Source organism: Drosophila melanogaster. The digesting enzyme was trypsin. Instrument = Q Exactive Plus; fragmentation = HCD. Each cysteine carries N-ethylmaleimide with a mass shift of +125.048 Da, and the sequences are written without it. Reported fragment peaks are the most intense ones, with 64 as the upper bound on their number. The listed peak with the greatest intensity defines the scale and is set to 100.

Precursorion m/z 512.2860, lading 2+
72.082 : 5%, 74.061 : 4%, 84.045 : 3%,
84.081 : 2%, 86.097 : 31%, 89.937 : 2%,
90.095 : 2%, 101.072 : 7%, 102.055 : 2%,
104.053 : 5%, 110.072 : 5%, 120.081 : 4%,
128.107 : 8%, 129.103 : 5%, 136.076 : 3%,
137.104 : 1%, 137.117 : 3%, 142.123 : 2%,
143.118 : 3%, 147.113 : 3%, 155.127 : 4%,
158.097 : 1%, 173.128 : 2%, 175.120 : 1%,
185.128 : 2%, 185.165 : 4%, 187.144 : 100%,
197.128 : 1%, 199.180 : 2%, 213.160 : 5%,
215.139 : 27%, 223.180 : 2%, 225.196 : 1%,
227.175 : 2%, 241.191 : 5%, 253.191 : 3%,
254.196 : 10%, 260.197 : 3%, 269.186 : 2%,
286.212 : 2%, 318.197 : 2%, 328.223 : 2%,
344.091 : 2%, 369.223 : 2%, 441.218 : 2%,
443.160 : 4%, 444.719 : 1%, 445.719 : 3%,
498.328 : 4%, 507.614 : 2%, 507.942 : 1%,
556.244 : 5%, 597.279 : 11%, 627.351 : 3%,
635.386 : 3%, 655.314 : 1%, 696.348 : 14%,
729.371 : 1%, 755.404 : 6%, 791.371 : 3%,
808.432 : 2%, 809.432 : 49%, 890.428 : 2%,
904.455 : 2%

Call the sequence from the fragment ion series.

Neutral precursor mass: 1022.557 Da, from m/z 512.2860 at charge 2+.

Starting from water plus a proton (19.018), the y series reads from the C-terminus:
y1 155.127: +136.109 = K(+8.01)
y2 254.196: +99.069 = V
y3 369.223: +115.027 = D
y4 597.279: +228.056 = C(+125.05)
y5 696.348: +99.069 = V
y6 809.432: +113.084 = L/I
Last y ion to MH+: 214.13 = possibly L/I + T (order not shown)

Beginning at a proton (1.007), read the b ions from the N-terminus:
b2 215.139: +214.132 = possibly L/I + T (order not shown)
b3 328.223: +113.084 = L/I

These singly charged ions give only part of the sequence: <214.132>LVCDVK[+8.0142]. L = Leu or Ile.

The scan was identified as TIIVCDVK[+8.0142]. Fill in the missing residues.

Gap 214.132 -> TI (214.132)
Its calculated mass is 1022.556 Da, and the precursor gives 1022.557.

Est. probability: 0.99
Ions assigned: 72.08 (imm V), 74.06 (a1), 86.10 (imm L/I), 137.12 (y1-H2O), 155.13 (y1), 185.17 (int(IV-CO)), 187.14 (a2), 197.13 (b2-H2O), 199.18 (int(II-CO)), 213.16 (int(IV)), 215.14 (b2), 227.18 (int(II)), 254.20 (y2), 328.22 (b3), 344.09 (int(CD)), 369.22 (y3), 441.22 (int(IVC)), 443.16 (int(VCD)), 556.24 (int(IVCD)), 597.28 (y4), 696.35 (y5), 809.43 (y6)